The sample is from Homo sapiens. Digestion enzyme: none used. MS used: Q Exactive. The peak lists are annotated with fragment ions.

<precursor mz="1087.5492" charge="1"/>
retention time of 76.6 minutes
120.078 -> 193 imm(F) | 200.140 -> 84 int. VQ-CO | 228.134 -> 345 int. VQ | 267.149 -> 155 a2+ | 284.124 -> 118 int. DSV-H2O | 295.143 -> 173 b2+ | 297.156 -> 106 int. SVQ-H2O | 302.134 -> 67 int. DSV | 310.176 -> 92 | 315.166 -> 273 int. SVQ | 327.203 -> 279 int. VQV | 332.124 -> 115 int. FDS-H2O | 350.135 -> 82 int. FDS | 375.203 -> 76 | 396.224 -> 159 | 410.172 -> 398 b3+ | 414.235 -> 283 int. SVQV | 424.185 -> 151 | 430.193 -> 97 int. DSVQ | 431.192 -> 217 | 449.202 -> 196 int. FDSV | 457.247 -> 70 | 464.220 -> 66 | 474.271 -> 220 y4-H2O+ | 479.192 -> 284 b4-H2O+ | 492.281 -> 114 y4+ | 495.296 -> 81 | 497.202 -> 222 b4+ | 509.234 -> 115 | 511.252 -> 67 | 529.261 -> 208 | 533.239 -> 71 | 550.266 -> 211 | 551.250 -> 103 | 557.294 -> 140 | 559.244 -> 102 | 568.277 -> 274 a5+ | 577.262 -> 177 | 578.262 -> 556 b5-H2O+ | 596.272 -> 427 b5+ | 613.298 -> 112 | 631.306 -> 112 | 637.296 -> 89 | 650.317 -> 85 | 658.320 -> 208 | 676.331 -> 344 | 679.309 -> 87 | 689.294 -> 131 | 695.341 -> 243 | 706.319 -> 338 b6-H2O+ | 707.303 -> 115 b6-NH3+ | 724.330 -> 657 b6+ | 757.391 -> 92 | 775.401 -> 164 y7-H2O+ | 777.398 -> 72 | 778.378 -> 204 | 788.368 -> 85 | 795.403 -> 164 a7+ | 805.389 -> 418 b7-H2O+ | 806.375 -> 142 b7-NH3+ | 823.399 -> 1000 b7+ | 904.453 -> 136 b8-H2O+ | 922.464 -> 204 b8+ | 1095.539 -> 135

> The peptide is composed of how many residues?
Its length is 9 residues.

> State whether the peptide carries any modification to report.
Modifications to report: none.

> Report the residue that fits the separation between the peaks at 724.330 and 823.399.
Taking the difference yields 99.069, in agreement with valine (V), residue mass 99.068.

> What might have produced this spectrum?
#1 FFDSVQVVF, 99%

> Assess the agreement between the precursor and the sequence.
+3.1 ppm, based on a calculated m/z of 1087.5459.

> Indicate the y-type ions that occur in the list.
y4.